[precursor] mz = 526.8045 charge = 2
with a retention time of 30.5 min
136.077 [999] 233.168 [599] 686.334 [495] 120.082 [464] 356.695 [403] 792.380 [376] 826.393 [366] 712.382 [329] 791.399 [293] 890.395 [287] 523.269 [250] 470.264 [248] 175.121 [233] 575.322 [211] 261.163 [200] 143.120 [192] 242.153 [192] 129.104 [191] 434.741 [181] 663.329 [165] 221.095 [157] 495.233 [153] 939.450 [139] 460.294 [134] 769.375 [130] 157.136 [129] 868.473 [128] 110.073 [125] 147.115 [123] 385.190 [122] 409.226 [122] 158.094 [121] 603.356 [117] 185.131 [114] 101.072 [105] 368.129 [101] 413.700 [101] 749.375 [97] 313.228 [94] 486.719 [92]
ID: LAGVHDTAIR (firm)
Mods: none
Chemical formula: C45H77N15O14
Monoisotopic mass: 1051.5774 Da
Bonds covered: 7 of 9
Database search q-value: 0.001
Source protein: UDP-N-acetylmuramoylalanine--D-glutamate ligase (murD, A0ABP2AZR2)
Residues: 291-300
Taxon: Leuconostoc gasicomitatum
Fragment assignments: y6++ (356.70), y6 (712.38), y9++ (470.26), y1 (175.12), y5 (575.32), b3 (242.15), y8++ (434.74), y4 (460.29), a2 (157.14), y8 (868.47), Imm-H (110.07), y1-NH3 (158.09), b2 (185.13)
Likely also present: YGM(+15.99)YNAYR, 2+, precursor 527.24. Ions: b2 (221.10), b3 (368.13), y3 (409.23), y4 (523.27), y5 (686.33), y7 (890.40)

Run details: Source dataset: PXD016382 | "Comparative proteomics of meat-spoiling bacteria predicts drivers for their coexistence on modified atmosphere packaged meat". The digest was prepared with trypsin. Fragment spectra were generated by HCD and measured on Q Exactive HF-X.